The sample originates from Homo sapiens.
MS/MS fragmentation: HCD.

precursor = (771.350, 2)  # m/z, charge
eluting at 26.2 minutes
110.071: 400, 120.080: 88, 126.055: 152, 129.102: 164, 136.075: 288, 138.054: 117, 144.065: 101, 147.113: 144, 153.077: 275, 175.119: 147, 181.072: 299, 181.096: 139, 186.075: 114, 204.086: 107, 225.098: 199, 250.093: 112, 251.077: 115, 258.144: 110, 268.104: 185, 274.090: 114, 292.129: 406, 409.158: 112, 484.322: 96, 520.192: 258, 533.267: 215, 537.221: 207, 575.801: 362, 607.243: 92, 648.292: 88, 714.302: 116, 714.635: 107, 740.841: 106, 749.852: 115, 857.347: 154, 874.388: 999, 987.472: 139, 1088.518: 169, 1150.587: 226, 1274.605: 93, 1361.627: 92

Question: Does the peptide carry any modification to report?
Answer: Yes. Present: carbamylation on the N-terminus.

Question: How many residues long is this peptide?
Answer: Peptide length = 13 residues.

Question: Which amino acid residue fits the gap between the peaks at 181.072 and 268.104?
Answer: Taking the difference yields 87.032, in agreement with serine (S), residue mass 87.032.

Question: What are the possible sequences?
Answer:
1. [+43.0058]-HSWTIPEDGNSQK	0.99

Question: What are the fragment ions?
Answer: 874.388 = y8, 110.071 = immonium H, 181.072 = b1, 153.077 = a1, 533.267 = y5, 537.221 = b4-H2O, 268.104 = b2, 1088.518 = y10, 129.102 = y1-H2O, 147.113 = y1, 987.472 = y9, 250.093 = b2-H2O, 258.144 = y2-NH3, 1274.605 = y11, 1361.627 = y12, 648.292 = y6